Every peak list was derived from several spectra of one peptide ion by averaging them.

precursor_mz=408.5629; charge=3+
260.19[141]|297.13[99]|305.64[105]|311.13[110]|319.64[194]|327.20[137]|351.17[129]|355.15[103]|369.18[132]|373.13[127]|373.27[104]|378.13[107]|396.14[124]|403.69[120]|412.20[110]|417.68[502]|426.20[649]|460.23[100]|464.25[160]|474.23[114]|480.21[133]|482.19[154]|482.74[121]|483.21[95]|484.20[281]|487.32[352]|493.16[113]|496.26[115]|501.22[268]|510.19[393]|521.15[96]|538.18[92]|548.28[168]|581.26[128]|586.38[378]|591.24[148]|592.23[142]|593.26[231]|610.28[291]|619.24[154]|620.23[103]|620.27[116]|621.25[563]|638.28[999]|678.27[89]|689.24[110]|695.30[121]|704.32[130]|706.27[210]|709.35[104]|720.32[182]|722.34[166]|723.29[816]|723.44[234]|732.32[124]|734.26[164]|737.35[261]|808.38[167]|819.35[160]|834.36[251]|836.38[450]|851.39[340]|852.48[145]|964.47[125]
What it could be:
1. KNEEHVNLIK	high
PTMs: none
Chemical formula: C53H90N16O17
Monoisotopic mass: 1222.6670 Da
Share of listed intensity explained: 65%
Bond coverage: 7 of 9
Residues whose order the peaks leave open: N2-E3, I9-K10
Labelled peaks: {"y2": 260.19, "b5-NH3^2": 311.13, "b5^2": 319.64, "int(VNL)": 327.20, "int(HVN)": 351.17, "b3-NH3": 355.15, "b6^2": 369.18, "int(NEE)": 373.13, "y3": 373.27, "int(EEH-H2O)": 378.13, "int(EEH)": 396.14, "b7-NH3^2": 417.68, "b7^2": 426.20, "int(HVNL)": 464.25, "b8-NH3^2": 474.23, "int(EHVN)": 480.21, "b8^2": 482.74, "b4-H2O": 483.21, "b4-NH3": 484.20, "y4": 487.32, "b4": 501.22, "int(NEEH)": 510.19, "y9^2": 548.28, "y5": 586.38, "a5": 610.28, "b5-H2O": 620.27, "b5-NH3": 621.25, "b5": 638.28, "a6": 709.35, "b6-NH3": 720.32, "y6": 723.44, "b6": 737.35, "b7-NH3": 834.36, "b7": 851.39, "y7": 852.48, "b8": 964.47}

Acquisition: The sample comes from Zea mays. Fragmentation mode: CID.